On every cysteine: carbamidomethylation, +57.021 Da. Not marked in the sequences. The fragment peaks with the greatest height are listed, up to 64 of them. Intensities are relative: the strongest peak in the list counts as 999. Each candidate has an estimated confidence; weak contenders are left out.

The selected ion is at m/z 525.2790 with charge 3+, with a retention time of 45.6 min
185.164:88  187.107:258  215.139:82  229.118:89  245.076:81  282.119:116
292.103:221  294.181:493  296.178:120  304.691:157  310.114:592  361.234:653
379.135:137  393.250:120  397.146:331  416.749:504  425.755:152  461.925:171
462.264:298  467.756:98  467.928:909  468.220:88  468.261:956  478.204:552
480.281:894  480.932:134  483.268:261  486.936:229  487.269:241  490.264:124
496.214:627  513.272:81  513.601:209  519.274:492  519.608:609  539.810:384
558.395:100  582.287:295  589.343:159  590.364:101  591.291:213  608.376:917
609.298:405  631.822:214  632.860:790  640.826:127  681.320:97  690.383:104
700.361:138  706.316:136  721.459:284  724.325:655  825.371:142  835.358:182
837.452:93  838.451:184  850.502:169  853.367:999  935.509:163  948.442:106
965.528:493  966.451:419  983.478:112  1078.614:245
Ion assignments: 294.181 [y2+ +FK], 393.250 [y3+ +V], 480.281 [y4+ +S], 608.376 [y5+ +K], 304.691 [y5++], 721.459 [y6+ +I], 361.234 [y6++], 850.502 [y7+ +E], 425.755 [y7++], 965.528 [y8+ +D], 483.268 [y8++], 1078.614 [y9+ +I], 539.810 [y9++], 589.343 [y10++ +V], 632.860 [y11++ +S], 467.928 [y12+++ +H], 486.936 [y13+++ +G], 310.114 [b3+ +DGH], 397.146 [b4+ +S], 496.214 [b5+ +V], 609.298 [b6+ +I], 724.325 [b7+ +D], 853.367 [b8+ +E], 966.451 [b9+ +I], 591.291 [b11++ +KS], 640.826 [b12++ +V], 590.364 [y5-H2O+], 296.178 [y5-NH3++], 416.749 [y7-H2O++], 292.103 [b3-H2O+], 379.135 [b4-H2O+], 478.204 [b5-H2O+], 706.316 [b7-H2O+], 835.358 [b8-H2O+], 948.442 [b9-H2O+], 582.287 [b11-H2O++], 631.822 [b12-H2O++], 282.119 [a3+], 468.220 [a5+], 825.371 [a8+], 519.274 [prec-H2O+++], 519.608 [prec-NH3+++], 187.107 [internal SV], 229.118 [internal ID], 245.076 [internal DE], 468.261 [y12+++ 13C], 487.269 [y13+++ 13C]
Peptide candidates:
1. DGHSVIDEIKSVFK | 99%
Elemental formula: C70H112N18O23
Theoretical neutral mass: 1572.8148 Da
Error: +0.3 ppm
Bonds covered: 12 of 13
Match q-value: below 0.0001
Organism: Chaetomium thermophilum
Neutral mass: 1572.815 Da
Residues the ladder does not order: F13-K14

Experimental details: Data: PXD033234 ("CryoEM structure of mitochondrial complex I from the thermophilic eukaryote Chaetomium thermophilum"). Source species: Thermochaetoides thermophila. Recorded for this sample: material: purified mitochondrial complex I. Digest: trypsin. Fragmentation: HCD; instrument: Orbitrap Fusion Lumos.